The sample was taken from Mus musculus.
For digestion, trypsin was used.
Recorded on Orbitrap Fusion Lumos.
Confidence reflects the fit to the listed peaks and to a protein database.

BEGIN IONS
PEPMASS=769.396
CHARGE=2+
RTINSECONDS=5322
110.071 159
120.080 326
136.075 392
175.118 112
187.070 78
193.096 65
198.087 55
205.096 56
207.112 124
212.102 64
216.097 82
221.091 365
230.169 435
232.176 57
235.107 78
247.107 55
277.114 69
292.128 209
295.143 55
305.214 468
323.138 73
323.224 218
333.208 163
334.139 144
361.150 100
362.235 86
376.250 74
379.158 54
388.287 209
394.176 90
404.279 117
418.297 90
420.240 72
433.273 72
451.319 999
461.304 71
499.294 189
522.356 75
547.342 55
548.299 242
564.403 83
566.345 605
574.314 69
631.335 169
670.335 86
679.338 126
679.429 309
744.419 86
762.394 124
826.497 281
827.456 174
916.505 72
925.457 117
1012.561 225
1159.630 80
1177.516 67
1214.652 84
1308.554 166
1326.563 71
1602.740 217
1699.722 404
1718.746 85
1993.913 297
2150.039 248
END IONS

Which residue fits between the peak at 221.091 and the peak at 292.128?
The gap comes to 71.037. The residue that fits is alanine (A), residue mass 71.037.

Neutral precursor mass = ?
Take the m/z, subtract 1.00728, multiply what remains by 2, and you get 1536.777 Da.

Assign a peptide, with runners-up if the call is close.
YGASFGEFIDK[TMTpro]
Confidence in the match: 0.99

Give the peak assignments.
y1 451.319 | y2 566.345 | y3 679.429 | y4 826.497 | y6 1012.561 | y7 1159.630 | b2 221.091 | b3 292.128 | b4 379.158 | b4-H2O 361.150 | a2 193.096 | internal GAS-H2O 198.087 | internal GAS 216.097 | internal FGE 334.139 | imm F 120.080 | imm Y 136.075 | cleaved tag 305.214

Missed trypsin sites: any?
The peptide contains none.

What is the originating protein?
ATP synthase peripheral stalk subunit b, mitochondrial (Atp5pb, Q9CQQ7), residues 116 to 126.

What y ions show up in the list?
y1, y2, y3, y4, y6 and y7.